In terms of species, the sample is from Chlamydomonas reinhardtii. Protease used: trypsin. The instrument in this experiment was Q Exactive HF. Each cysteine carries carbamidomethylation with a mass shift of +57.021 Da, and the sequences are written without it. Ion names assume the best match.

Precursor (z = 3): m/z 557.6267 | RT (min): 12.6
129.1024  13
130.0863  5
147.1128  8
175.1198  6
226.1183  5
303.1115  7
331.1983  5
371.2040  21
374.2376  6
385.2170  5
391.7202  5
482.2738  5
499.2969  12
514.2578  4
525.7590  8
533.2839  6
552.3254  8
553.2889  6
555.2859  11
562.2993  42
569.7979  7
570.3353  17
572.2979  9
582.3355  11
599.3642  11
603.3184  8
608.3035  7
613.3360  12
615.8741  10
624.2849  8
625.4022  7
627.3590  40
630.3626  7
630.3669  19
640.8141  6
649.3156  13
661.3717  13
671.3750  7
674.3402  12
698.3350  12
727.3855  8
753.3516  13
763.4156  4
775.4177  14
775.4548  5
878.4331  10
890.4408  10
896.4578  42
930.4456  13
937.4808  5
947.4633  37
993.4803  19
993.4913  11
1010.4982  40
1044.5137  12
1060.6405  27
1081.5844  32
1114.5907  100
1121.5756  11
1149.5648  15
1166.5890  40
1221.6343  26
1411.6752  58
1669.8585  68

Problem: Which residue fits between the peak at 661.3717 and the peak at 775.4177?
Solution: The residue mass of asparagine (N) is 114.0429, which matches the gap of 114.0460.

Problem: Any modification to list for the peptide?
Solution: None.

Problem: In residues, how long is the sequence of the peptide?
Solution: A total of 16 residues.

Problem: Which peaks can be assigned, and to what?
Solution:
mz,ion
147.1128,y1 +K
374.2376,y3 +NI
562.2993,y5 +GM
661.3717,y6 +V
775.4177,y7 +N
890.4408,y8 +D
947.4633,y9 +G
1044.5137,y10 +P
371.2040,b3 +RVD
499.2969,b4 +K
570.3353,b5 +A
627.3590,b6 +G
896.4578,b9 +PGD
1010.4982,b10 +N
555.2859,b11^2 +V
1166.5890,b12 +G
649.3156,b13^2 +M
1411.6752,b14 +N
129.1024,y1-H2O
130.0863,y1-NH3
930.4456,y9-NH3
482.2738,b4-NH3
552.3254,b5-H2O
763.4156,b8-H2O
878.4331,b9-H2O
993.4803,b10-NH3
1149.5648,b12-NH3
640.8141,b13-NH3^2
599.3642,a6
226.1183,AGP internal
303.1115,GMN internal

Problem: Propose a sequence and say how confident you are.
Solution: RVDKAGPGDNVGMNIK
Match confidence: 99%

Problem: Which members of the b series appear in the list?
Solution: b3, b4, b5, b6, b9, b10, b11, b12, b13 and b14.

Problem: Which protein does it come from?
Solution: Elongation factor Tu, chloroplastic (CHLRE_12g498600v5, A0A2K3D3E1), residues 355 to 370 (shared; other genes: 1).

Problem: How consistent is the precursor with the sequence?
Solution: Error +0.8 ppm vs. calculated m/z 557.6263.